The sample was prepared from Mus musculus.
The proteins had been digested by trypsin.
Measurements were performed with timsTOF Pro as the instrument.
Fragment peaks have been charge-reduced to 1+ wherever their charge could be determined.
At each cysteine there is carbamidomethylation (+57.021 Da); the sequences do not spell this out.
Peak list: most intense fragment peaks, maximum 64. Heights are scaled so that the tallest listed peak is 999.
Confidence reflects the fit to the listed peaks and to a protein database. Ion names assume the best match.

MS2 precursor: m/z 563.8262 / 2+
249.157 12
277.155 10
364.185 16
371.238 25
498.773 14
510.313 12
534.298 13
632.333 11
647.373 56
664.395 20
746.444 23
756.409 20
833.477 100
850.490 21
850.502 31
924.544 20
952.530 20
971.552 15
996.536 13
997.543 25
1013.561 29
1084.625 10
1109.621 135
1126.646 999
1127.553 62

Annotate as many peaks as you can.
[(249.16, "a2+"), (277.16, "b2+"), (364.19, "b3+"), (371.24, "y3+"), (498.77, "y8-NH3++"), (510.31, "y4-NH3+"), (647.37, "y5-NH3+"), (664.40, "y5+"), (746.44, "y6-NH3+"), (756.41, "b6+"), (833.48, "y7-NH3+"), (850.50, "y7+"), (952.53, "b8+"), (996.54, "y8-NH3+"), (1013.56, "y8+"), (1126.65, "prec+")]

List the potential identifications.
LYSVHRPVR
Probability correct: 99%

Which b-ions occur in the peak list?
b2, b3, b6 and b8.

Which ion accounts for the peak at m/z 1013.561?
The peak at m/z 1013.561 is y8+: the last 8 residues (YSVHRPVR), charge 1+.

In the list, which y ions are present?
y3, y5, y7 and y8.